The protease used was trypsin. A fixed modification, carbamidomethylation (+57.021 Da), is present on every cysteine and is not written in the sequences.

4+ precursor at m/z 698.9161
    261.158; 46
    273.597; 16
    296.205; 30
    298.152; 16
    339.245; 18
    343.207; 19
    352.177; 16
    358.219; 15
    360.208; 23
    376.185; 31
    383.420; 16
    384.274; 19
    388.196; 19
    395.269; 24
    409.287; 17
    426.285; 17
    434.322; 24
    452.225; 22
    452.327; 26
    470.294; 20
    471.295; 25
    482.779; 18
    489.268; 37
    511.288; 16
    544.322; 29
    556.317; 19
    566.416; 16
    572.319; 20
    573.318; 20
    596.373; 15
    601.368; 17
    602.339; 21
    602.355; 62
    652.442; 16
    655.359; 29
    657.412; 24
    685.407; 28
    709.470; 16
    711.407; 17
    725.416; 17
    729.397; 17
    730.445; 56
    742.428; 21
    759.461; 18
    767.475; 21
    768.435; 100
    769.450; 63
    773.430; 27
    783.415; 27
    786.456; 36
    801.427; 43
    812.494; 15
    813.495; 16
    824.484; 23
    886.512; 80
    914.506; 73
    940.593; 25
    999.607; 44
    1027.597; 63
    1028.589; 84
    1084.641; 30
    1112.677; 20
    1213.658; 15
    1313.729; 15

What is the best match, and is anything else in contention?
IGSSRAITQLILNLVEGSPIKLIDGGK
How sure: 99%

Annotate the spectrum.
768.435 -> b8-H2O, 886.512 -> a9, 914.506 -> b9, 1027.597 -> b10, 602.355 -> y6, 730.445 -> y7, 261.158 -> y3, 999.607 -> a10, 489.268 -> y5, 786.456 -> b8, 376.185 -> y4, 1084.641 -> y11, 544.322 -> a6, 685.407 -> b7, 452.327 -> int(PIKL), 940.593 -> y9, 657.412 -> a7, 572.319 -> b6, 343.207 -> b7^2, 388.196 -> int(GSSR), 1213.658 -> y12

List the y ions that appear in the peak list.
y3, y4, y5, y6, y7, y9, y11 and y12.

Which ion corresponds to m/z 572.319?
Assignment for m/z 572.319: b6, i.e. the first 6 residues (IGSSRA), charge 1+.

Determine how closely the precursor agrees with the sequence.
m/z (calc) = 698.9116; error = +6.5 ppm.